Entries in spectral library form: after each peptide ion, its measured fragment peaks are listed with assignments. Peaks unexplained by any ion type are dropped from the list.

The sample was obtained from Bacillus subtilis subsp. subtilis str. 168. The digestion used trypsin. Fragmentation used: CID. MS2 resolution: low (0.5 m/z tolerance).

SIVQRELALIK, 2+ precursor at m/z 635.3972
260.15 17 y2+
300.13 8 b3+
373.25 8 y3+
444.27 10 y4+
449.42 11 b8++
535.39 16 y9++
557.40 10 y5+
584.47 7 b5+
713.29 14 b6+
826.49 17 b7+
827.66 8 b7+ iso1
879.43 6 b8-H2O+
897.55 43 b8+
898.51 10 b8+ iso1
1010.62 100 b9+
1011.61 23 b9+ iso1
1052.70 6 y9-NH3+
1069.75 5 y9+
1095.67 6 a10+
1123.69 64 b10+
1124.66 19 b10+ iso1
Probability correct: 0.99

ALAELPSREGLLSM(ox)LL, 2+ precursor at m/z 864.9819
470.25 7 a5+
479.27 20 y4+
498.31 21 b5+
592.37 14 y5+
616.38 10 y11++
626.04 12 b12++
672.87 10 y12++
737.50 9 y13++
743.11 47 b14++
762.65 9 y7+
773.07 10 y14++
799.63 79 b15++
829.79 10 y15++
838.58 10 b8+
967.70 14 b9+
1024.61 7 b10+
1137.68 41 b11+
1138.71 13 b11+ iso1
1213.75 7 y11-H2O+
1231.76 100 y11+
1232.81 32 y11+ iso1
1250.82 85 b12+
1251.89 32 b12+ iso1
1337.85 17 b13+
1338.91 7 b13+ iso1
Probability correct: 0.99